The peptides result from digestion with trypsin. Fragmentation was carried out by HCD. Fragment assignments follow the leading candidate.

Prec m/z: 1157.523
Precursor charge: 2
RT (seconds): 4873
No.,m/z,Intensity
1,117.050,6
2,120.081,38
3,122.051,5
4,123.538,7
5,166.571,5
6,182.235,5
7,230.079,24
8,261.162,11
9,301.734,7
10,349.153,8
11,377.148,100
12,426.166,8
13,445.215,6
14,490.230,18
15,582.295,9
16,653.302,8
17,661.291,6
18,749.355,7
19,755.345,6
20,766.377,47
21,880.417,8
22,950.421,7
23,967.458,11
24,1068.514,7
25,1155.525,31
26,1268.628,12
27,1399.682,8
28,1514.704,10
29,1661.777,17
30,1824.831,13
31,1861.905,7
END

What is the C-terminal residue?
Lysine (K)

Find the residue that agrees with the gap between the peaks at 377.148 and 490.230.
The spacing of 113.082 matches leucine or isoleucine (L/I), whose residue mass is 113.084.

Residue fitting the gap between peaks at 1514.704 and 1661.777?
Gap of 147.073 observed, consistent with residue mass 147.068 for phenylalanine (F).

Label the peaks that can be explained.
m/z 377.148: b3
m/z 766.377: y7
m/z 120.081: immonium F
m/z 1155.525: y11
m/z 230.079: b2
m/z 490.230: b4
m/z 1661.777: y15
m/z 1824.831: y16
m/z 1268.628: y12
m/z 967.458: y9
m/z 261.162: int. FI
m/z 1514.704: y14
m/z 582.295: y5
m/z 1399.682: y13
m/z 880.417: y8
m/z 349.153: a3
m/z 653.302: b5
m/z 1068.514: y10
m/z 749.355: y7-NH3
m/z 950.421: y9-NH3

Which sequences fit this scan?
NDFIYFDMLSTSNPSSSNFK
Probability: 99%

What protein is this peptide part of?
Intermediate cleaving peptidase 55 (ICP55, P40051), residues 188 to 207.